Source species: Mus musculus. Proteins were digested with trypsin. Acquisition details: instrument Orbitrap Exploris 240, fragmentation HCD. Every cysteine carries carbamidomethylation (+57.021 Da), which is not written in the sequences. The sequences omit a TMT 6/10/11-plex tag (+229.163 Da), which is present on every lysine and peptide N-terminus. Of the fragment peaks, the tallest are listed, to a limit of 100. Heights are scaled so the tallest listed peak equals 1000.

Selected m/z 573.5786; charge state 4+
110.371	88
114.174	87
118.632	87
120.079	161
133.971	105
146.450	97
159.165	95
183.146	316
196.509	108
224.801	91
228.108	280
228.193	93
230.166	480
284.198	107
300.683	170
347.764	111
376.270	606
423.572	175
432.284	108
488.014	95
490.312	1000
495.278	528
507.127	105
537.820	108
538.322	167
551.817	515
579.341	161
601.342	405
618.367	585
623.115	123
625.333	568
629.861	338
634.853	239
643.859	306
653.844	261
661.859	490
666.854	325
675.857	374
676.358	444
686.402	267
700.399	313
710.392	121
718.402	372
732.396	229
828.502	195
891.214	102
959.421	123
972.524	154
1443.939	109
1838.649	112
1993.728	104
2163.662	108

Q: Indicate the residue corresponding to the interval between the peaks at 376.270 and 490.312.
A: Here the gap is 114.042, a match for asparagine (N) with its residue mass of 114.043.

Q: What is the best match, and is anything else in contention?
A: LFLDRDLM(ox)TLPIQNK [very high, 99%]

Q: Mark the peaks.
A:
120.079 imm. F
230.166 whole tag
376.270 y1
488.014 y14^4+
490.312 y2
495.278 b6^2+
551.817 b7^2+
618.367 y3
625.333 b8^2+
666.854 b9-18^2+
675.857 b9^2+
676.358 b9^2+ isotope
732.396 b10^2+
828.502 y5
972.524 b6-17